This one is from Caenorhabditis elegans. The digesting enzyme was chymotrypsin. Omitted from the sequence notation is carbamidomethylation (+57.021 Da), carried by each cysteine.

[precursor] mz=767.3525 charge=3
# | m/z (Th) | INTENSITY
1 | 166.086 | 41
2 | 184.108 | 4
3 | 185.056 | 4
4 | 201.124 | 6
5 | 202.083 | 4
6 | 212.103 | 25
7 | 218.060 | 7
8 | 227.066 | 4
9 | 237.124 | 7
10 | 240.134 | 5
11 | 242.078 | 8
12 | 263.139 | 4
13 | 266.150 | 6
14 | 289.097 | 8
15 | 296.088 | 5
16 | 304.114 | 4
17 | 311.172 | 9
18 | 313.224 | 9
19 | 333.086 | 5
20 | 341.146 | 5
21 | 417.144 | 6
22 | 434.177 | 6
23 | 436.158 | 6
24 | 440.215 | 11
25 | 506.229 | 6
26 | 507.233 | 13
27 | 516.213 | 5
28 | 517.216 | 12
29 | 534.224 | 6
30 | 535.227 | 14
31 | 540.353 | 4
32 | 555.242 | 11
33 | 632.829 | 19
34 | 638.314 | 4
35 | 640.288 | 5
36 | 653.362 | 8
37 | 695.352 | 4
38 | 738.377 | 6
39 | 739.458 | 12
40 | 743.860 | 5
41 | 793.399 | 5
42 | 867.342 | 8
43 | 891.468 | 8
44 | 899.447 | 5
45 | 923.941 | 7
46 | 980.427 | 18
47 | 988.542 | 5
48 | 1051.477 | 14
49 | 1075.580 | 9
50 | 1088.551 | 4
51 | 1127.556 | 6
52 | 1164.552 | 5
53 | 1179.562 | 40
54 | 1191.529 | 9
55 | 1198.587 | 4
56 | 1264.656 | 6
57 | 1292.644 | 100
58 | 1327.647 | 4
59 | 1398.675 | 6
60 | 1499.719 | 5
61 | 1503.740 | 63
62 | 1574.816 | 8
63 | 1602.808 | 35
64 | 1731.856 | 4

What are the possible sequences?
1) KLAPQDTHCQLPNVEDCGAF, probability 99%

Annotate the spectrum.
m/z 166.086: y1
m/z 184.108: int(PN-CO)
m/z 212.103: int(PN)
m/z 218.060: int(CG)
m/z 237.124: y2
m/z 289.097: int(CQ)
m/z 311.172: int(PNV)
m/z 313.224: b3
m/z 333.086: int(DCG)
m/z 341.146: int(PQD)
m/z 440.215: int(PNVE)
m/z 555.242: int(PNVED)
m/z 638.314: b11-NH3++
m/z 653.362: b6
m/z 695.352: b12++
m/z 743.860: b13-NH3++
m/z 793.399: b14-NH3++
m/z 891.468: b8
m/z 923.941: b16++
m/z 1179.562: b10
m/z 1264.656: a11
m/z 1292.644: b11
m/z 1503.740: b13
m/z 1574.816: a14
m/z 1602.808: b14
m/z 1731.856: b15

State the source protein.
RAP domain-containing protein (fask-1, Q17532), residues 489 to 508.

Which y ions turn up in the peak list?
y1 and y2.

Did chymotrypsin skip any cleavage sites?
1 found, after L2.

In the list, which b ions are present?
b3, b6, b8, b10, b11, b12, b13, b14, b15 and b16.